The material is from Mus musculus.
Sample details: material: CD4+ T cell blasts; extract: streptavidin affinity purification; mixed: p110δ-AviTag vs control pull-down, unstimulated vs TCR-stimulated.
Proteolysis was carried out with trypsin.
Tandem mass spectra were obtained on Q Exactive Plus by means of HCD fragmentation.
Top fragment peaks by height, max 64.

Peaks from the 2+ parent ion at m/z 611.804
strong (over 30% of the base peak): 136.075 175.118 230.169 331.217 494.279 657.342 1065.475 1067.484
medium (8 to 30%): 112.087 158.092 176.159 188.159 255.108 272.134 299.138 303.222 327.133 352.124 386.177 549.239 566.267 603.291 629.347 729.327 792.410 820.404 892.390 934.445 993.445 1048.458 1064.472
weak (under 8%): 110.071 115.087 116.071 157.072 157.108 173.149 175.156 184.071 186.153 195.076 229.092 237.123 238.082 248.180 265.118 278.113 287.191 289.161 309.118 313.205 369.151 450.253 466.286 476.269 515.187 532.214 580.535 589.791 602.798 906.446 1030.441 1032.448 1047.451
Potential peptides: {"[TMT6plex]-TYYYNNR": "high"}
Modifications: a TMT 6/10/11-plex tag on the N-terminus
Explained intensity: 69%
Bond coverage: 6 of 6
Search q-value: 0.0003
Protein's organism: Mus musculus
Residues the ladder does not order: none
Fragment ions: imm(Y) 136.075 | whole tag 230.169 | y1 175.118 | b3 657.342 | b2 494.279 | b1 331.217 | y2-NH3 272.134 | y6 892.390 | y1-NH3 158.092 | a1 303.222 | b4 820.404 | a3 629.347 | y3-NH3 386.177 | internal-YY-CO 299.138 | y5 729.327 | prec-NH3++ 603.291 | imm(R-NH3) 112.087 | y4 566.267 | b5 934.445 | a4 792.410 | y4-NH3 549.239 | internal-YY 327.133 | y2 289.161 | a2 466.286 | internal-YN 278.113 | prec-H2O++ 602.798 | b2-H2O 476.269 | internal-NN 229.092 | y1-H2O 157.108